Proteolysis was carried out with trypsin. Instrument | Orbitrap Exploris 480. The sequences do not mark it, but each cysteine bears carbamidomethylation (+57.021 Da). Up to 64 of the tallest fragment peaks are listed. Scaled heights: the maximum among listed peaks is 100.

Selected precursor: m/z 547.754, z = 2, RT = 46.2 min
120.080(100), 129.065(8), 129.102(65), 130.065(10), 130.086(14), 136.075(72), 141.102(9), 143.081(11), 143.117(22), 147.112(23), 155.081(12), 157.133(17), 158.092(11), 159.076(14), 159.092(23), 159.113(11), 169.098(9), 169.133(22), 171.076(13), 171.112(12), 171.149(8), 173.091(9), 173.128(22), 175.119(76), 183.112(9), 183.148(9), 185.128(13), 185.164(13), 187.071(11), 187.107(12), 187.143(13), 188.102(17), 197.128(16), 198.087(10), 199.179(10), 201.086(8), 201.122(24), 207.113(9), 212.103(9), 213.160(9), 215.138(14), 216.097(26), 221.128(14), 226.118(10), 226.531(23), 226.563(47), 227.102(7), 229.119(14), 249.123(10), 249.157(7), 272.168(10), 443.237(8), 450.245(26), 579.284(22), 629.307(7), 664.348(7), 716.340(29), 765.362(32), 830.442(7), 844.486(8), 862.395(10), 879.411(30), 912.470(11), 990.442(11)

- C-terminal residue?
  R, that is, arginine.

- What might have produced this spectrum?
  NTNWEGAFR
P(correct): 0.99

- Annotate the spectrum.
  F immonium = 120.080, y1-NH3 = 158.092, W immonium = 159.092, y1 = 175.119, a2 = 188.102, b2-H2O = 198.087, b2 = 216.097, y4 = 450.245, y5 = 579.284, y6 = 765.362, y7 = 879.411

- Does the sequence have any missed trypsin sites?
  Count: 0.

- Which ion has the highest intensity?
  The peak at m/z 120.080 comes from F immonium, that is, the immonium ion of phenylalanine.